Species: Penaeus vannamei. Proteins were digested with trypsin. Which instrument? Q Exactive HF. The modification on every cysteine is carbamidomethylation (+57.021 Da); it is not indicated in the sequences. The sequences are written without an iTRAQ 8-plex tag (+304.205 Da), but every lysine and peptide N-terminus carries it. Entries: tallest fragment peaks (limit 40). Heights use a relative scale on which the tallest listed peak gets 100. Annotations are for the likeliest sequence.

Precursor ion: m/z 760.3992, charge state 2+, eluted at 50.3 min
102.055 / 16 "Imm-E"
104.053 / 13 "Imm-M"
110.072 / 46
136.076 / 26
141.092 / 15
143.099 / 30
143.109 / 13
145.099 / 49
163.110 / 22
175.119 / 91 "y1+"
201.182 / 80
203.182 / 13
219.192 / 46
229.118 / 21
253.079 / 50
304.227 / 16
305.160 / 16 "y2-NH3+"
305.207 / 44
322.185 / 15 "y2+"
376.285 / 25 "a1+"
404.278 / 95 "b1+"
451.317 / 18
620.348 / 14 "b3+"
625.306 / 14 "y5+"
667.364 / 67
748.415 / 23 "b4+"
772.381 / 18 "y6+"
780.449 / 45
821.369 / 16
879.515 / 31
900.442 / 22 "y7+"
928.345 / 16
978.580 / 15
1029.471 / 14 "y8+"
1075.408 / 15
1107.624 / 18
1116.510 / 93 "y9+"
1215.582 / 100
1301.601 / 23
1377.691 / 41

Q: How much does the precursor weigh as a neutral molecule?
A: 1518.784 Da, the result of (m/z minus 1.00728) times 2.

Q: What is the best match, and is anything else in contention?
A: VSEQFTAMFR
Confidence: 99%

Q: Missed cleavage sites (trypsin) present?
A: No missed cleavages.

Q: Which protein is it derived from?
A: Tubulin beta chain (C7M84_018077, A0A423SID4), residues 386 to 395; it is shared, with other genes numbering 2.